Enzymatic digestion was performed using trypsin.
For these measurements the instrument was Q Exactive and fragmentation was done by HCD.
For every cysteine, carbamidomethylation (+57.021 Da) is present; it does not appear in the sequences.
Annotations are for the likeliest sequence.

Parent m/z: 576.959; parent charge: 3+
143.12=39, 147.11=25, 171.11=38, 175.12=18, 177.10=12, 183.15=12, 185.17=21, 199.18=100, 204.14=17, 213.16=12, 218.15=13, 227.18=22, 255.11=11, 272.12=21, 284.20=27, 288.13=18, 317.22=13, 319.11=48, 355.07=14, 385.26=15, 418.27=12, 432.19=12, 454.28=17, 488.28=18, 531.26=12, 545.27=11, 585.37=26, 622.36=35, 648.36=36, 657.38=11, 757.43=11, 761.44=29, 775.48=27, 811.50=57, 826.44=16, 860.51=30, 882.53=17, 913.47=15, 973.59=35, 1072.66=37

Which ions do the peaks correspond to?
147.11 y1 +K, 218.15 y2 +A, 418.27 y4 +SL, 622.36 y6 +GF, 826.44 y8 +GF, 913.47 y9 +S, 171.11 b2 +AV, 284.20 b3 +L, 143.12 a2, 319.11 internal-TGC

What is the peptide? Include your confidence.
- AVLVTGCDSGFGFSLAK (prob. 99%)
Looks chimeric with: LLGNM(ox)IVIVLGHHLGK [z=3] - 204.14 y2, 227.18 b2, 317.22 y3, 454.28 y4, 545.27 b5, 648.36 y6, 757.43 b7, 761.44 y7, 860.51 y8, 973.59 y9, 1072.66 y10